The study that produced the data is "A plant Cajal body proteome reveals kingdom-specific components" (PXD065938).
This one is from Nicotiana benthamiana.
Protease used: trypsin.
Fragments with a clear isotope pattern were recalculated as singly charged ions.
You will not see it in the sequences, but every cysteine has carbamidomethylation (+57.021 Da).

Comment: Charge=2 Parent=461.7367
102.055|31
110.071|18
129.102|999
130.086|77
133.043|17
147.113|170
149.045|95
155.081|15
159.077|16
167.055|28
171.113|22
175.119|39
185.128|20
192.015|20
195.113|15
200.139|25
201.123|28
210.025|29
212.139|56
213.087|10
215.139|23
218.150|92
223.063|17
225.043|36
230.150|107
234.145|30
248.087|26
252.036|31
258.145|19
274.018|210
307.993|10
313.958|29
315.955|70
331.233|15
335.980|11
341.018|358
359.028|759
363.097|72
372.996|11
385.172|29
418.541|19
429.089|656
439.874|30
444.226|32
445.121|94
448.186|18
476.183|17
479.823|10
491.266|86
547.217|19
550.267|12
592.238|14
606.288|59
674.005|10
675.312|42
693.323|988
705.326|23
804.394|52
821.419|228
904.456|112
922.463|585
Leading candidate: TKSDCIAK, 99%
Monoisotopic mass: 921.4590 Da
Error: -0.1 ppm
Intensity explained: 55%
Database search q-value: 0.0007
Observed mass: 921.459 Da
Residues whose order the peaks leave open: none
Fragment matches:
129.102  y1-H2O
130.086  y1-NH3
133.043  immonium C(cam)
147.113  y1
200.139  y2-H2O
201.123  y2-NH3
212.139  b2-H2O
218.150  y2
230.150  b2
331.233  y3
363.097  SDC internal
476.183  SDCI internal
491.266  y4
592.238  b5
606.288  y5
675.312  y6-H2O
693.323  y6
705.326  b6
804.394  y7-NH3
821.419  y7
922.463  p